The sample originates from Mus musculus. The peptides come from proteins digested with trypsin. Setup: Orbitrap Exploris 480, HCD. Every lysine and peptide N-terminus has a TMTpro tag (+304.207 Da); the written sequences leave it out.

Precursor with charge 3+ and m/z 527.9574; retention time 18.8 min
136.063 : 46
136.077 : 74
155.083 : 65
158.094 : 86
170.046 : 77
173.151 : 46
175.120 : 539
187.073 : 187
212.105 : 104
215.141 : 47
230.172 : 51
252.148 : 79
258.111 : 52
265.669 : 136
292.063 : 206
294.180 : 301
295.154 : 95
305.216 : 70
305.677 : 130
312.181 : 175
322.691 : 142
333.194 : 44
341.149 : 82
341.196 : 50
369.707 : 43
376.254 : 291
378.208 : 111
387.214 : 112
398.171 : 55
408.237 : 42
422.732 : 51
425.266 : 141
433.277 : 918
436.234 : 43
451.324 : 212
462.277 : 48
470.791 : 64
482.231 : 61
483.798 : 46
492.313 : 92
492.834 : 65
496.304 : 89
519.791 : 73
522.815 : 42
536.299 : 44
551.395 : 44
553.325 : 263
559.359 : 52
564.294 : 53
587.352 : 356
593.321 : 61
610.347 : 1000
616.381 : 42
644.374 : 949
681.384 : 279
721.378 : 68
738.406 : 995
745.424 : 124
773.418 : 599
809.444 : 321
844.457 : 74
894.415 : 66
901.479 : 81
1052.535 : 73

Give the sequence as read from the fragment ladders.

Precursor m/z 527.9574, charge 3+, neutral mass 1580.850 Da.

Take water plus a proton (19.018) as the start and read the y series from the C-terminus:
y1 175.120: +156.102 = R
y2 312.181: +137.061 = H
y3 425.266: +113.085 = L/I
y4 496.304: +71.038 = A
y5 553.325: +57.021 = G
y6 610.347: +57.022 = G
y7 681.384: +71.037 = A
y8 738.406: +57.022 = G
y9 809.444: +71.038 = A
y ion 1052.535: +243.091 = a gap that fits D + Q, or E + N, or G + W (order open)
From: last y ion; to: whole peptide (MH+); difference: 529.32 = a gap that fits P + Q, after taking off the terminal +304.21 (order open)

b ions read from the N-terminal end; the starting point is a proton (1.007):
b1 376.254: +375.247 = A with the terminal +304.21
b2 433.277: +57.023 = G
b4 587.352: +154.075 = a gap that fits G + P (order open)
b5 644.374: +57.022 = G
b6 773.418: +129.044 = E
b7 844.457: +71.039 = A
b8 901.479: +57.022 = G

Between the cleavages of b 433.277 and y 1052.535, by the precursor mass: 97.05 = P
Between the cleavages of b 587.352 and y 1052.535, by the precursor mass: 57.02 = G

The matched peptide is AGPGGEAGAGGALHR, calculated mass 1580.834 Da. The steps do not tell L from I, so the letters chosen there are not shown by the ladders.

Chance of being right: 99%
Annotated peaks: 155.08 is internal GP | 158.09 is y1-NH3 | 175.12 is y1 | 187.07 is internal GE | 212.11 is internal GPG | 258.11 is internal GEA | 295.15 is y2-NH3 | 305.22 is tag ion | 305.68 is y6²⁺ | 312.18 is y2 | 341.15 is internal PGGE | 341.20 is y7²⁺ | 369.71 is y8²⁺ | 376.25 is b1 | 408.24 is y3-NH3 | 425.27 is y3 | 433.28 is b2 | 496.30 is y4 | 536.30 is y5-NH3 | 553.33 is y5 | 559.36 is a4 | 587.35 is b4 | 593.32 is y6-NH3 | 610.35 is y6 | 616.38 is a5 | 644.37 is b5 | 681.38 is y7 | 721.38 is y8-NH3 | 738.41 is y8 | 745.42 is a6 | 773.42 is b6 | 809.44 is y9 | 844.46 is b7 | 901.48 is b8 | 1052.54 is y12